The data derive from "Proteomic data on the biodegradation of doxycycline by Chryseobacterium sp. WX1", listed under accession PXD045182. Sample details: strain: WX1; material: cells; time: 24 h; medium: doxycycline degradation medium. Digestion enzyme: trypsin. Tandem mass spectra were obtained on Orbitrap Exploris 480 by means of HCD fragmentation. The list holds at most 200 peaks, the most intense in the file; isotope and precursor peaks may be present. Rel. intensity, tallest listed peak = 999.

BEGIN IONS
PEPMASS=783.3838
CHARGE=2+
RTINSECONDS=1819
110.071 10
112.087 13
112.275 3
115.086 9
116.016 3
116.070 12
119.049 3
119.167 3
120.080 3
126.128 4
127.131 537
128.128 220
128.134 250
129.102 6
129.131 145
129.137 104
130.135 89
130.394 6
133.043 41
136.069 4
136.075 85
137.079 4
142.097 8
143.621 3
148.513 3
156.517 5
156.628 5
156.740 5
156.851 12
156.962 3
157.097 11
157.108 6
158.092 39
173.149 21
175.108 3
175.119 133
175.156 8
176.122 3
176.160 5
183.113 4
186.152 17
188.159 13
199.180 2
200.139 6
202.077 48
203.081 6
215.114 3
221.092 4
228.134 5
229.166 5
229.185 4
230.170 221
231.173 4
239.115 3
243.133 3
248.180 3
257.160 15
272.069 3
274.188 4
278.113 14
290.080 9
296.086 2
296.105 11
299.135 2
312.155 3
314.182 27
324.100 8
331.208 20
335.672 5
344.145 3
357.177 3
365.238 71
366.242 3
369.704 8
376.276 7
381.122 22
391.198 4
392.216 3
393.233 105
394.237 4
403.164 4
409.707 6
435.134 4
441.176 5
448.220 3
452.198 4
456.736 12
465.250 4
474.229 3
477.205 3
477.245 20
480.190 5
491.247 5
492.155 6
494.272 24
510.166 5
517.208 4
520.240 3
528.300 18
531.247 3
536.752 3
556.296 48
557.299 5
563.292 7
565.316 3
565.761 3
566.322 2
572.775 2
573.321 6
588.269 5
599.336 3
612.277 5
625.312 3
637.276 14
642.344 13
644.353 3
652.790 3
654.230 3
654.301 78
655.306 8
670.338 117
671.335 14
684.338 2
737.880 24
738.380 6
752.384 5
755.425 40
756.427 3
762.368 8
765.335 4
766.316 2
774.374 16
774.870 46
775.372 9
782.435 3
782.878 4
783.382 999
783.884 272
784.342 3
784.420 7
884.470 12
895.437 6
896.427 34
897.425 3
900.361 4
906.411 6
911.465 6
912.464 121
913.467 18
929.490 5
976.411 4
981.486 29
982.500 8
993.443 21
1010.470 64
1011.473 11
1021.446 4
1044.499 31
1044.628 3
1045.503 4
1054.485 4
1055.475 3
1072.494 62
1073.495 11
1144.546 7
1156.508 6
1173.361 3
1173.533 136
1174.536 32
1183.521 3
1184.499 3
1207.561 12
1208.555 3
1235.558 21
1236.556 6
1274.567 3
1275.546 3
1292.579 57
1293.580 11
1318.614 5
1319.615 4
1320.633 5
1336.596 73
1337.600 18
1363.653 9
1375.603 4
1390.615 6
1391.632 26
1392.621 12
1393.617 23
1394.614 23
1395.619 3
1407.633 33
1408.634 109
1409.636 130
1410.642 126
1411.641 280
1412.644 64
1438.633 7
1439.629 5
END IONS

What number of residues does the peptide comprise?
Its length is 10 residues.

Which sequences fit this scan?
(tmt)-YYNIEC(cam)YGVR
Probability: 99%
Close rivals: none found

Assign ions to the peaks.
112.087: immonium R-NH3 | 126.128: reporter | 127.131: reporter | 128.128: reporter | 128.134: reporter | 129.102: GV-CO internal | 129.131: reporter | 129.137: reporter | 130.135: reporter | 133.043: immonium C(cam) | 136.075: immonium Y | 137.079: immonium Y isotope | 157.097: GV internal | 157.108: y1-H2O | 158.092: y1-NH3 | 175.119: y1 | 176.122: y1 isotope | 200.139: NI-CO internal | 221.092: YG internal | 228.134: NI internal | 230.170: intact tag | 231.173: intact tag isotope | 243.133: IE internal | 257.160: y2-NH3 | 272.069: EC(cam)-H2O internal | 274.188: y2 | 278.113: YN internal | 290.080: EC(cam) internal | 296.105: C(cam)Y-CO internal | 314.182: y3-NH3 | 324.100: C(cam)Y internal | 331.208: y3 | 357.177: NIE internal | 365.238: a1 | 366.242: a1 isotope | 381.122: C(cam)YG internal | 391.198: YNI internal | 393.233: b1 | 394.237: b1 isotope | 403.164: IEC(cam) internal | 477.245: y4-NH3 | 480.190: C(cam)YGV internal | 494.272: y4 | 510.166: EC(cam)YG internal | 517.208: NIEC(cam) internal | 520.240: YNIE internal | 528.300: a2 | 556.296: b2 | 557.299: b2 isotope | 637.276: y5-NH3 | 642.344: a3 | 654.301: y5 | 655.306: y5 isotope | 670.338: b3 | 765.335: y6-H2O | 766.316: y6-NH3 | 774.374: prec-H2O^2 | 774.870: prec-NH3^2 | 775.372: prec-NH3^2 isotope | 783.382: prec^2 | 783.884: prec^2 isotope | 884.470: a5 | 895.437: b5-NH3 | 896.427: y7 | 897.425: y7 isotope | 912.464: b5 | 913.467: b5 isotope | 993.443: y8-NH3 | 1010.470: y8 | 1011.473: y8 isotope | 1044.499: a6 | 1045.503: a6 isotope | 1054.485: b6-H2O | 1055.475: b6-NH3 | 1072.494: b6 | 1073.495: b6 isotope | 1156.508: y9-NH3 | 1173.533: y9 | 1174.536: y9 isotope | 1207.561: a7 | 1208.555: a7 isotope | 1235.558: b7 | 1236.556: b7 isotope | 1274.567: b8-H2O | 1275.546: b8-NH3 | 1292.579: b8 | 1293.580: b8 isotope

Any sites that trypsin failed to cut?
It has none.